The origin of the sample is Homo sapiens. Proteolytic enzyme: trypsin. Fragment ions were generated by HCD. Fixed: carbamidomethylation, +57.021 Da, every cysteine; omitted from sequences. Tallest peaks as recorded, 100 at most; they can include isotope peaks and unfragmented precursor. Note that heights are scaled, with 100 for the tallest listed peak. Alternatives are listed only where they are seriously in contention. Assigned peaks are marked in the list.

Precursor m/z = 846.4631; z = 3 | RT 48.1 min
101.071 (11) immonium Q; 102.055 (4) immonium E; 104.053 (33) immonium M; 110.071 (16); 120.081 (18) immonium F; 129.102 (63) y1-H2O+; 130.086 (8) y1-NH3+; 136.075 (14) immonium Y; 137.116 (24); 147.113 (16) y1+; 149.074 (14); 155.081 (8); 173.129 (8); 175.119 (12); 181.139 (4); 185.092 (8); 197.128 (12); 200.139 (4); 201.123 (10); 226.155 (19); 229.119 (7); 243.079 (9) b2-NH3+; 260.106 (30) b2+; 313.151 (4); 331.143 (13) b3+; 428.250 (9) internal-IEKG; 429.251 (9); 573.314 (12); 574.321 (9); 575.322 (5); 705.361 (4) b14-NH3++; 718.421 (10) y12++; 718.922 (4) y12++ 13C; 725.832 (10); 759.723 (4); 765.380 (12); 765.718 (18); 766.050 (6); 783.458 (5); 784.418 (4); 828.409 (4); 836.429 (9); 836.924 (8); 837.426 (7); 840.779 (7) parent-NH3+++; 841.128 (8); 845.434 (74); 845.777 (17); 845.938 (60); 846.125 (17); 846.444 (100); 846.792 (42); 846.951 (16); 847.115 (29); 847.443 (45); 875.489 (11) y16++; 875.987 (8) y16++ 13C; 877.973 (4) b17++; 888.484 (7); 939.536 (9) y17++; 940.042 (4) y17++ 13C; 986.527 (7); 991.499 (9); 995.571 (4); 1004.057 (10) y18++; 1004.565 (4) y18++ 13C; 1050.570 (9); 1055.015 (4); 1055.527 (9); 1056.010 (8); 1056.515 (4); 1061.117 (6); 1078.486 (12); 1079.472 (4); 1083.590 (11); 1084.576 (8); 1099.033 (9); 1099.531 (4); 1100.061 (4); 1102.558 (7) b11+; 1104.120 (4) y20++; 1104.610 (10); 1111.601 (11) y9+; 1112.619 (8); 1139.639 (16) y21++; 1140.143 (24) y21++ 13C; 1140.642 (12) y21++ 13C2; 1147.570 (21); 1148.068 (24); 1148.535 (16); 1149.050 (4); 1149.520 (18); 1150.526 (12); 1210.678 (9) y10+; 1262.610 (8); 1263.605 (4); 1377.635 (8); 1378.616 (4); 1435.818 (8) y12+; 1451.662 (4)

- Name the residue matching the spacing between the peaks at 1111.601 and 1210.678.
  Between the peaks lies a gap of 99.077, matching valine (V), for which the residue mass is 99.068.

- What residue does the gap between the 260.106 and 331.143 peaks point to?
  For a gap of 71.037, the match is alanine (A), with residue mass 71.037.

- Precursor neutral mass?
  Result 2536.367 Da; calc: (m/z − 1.00728) × 3.

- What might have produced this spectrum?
  MQASIEKGGSLPKVEAKFINYVK [near certain]

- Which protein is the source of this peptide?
  Nucleophosmin (NPM1, P06748), residues 251 to 273.

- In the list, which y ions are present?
  y1, y9, y10, y12, y16, y17, y18, y20 and y21.